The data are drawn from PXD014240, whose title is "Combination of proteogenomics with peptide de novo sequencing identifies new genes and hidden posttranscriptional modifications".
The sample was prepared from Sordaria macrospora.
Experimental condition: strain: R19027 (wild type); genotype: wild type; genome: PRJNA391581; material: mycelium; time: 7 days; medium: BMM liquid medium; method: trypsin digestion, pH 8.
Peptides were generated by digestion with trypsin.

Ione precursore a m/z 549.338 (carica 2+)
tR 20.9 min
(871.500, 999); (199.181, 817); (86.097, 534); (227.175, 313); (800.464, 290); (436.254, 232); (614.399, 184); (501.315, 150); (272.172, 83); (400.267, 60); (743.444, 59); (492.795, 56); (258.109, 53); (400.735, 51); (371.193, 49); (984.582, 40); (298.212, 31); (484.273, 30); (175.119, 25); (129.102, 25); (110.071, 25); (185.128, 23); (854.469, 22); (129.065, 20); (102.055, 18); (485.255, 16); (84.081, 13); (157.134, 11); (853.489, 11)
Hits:
  IQELLTKPR (high)
Mods: none
Share of listed intensity explained: 29%
Backbone bonds with an ion: 7 of 8
Species: Sordaria macrospora
Order not shown by the fragments: Q2-E3
Labelled peaks: {"84.08": "Imm-K-NH3", "86.10": "Imm-L/I", "102.06": "Imm-E", "175.12": "y1", "272.17": "y2", "371.19": "b3", "400.27": "y3", "484.27": "b4", "492.80": "y8^2+", "501.32": "y4", "614.40": "y5", "984.58": "y8"}